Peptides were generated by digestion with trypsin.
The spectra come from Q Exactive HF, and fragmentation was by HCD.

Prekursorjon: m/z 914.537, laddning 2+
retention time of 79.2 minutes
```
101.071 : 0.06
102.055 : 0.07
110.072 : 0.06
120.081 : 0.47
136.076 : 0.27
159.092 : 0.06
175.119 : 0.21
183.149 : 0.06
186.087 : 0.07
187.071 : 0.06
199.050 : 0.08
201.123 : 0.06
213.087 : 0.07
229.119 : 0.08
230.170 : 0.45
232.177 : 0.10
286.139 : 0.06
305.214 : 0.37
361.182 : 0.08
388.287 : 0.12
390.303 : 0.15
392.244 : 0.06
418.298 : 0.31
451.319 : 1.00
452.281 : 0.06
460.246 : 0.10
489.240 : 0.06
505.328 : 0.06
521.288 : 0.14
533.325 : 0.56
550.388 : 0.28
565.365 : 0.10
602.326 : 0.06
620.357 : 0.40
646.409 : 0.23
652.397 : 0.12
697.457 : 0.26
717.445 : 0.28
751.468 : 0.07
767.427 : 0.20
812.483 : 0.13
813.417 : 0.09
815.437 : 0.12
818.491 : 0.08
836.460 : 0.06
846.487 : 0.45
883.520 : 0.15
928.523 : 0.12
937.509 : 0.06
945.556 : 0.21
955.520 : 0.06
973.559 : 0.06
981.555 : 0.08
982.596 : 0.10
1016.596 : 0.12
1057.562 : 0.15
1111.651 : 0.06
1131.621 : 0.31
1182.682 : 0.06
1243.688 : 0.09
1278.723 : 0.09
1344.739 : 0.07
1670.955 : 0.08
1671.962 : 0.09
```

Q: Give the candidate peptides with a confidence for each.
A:
1) [+304.2071]-LDLAEVADFVK[+304.2071] - 0.99

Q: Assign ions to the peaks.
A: immonium E = 102.055 | immonium F = 120.081 | int AD = 187.071 | int DL-CO = 201.123 | int DL = 229.119 | int VAD = 286.139 | cleaved tag = 305.214 | a1 = 390.303 | b1 = 418.298 | y1 = 451.319 | a2 = 505.328 | b2 = 533.325 | y2 = 550.388 | b3 = 646.409 | y3 = 697.457 | b4 = 717.445 | y4 = 812.483 | a5 = 818.491 | b5 = 846.487 | y5 = 883.520 | b6 = 945.556 | y6 = 982.596 | b7 = 1016.596 | b8 = 1131.621 | y9-NH3 = 1278.723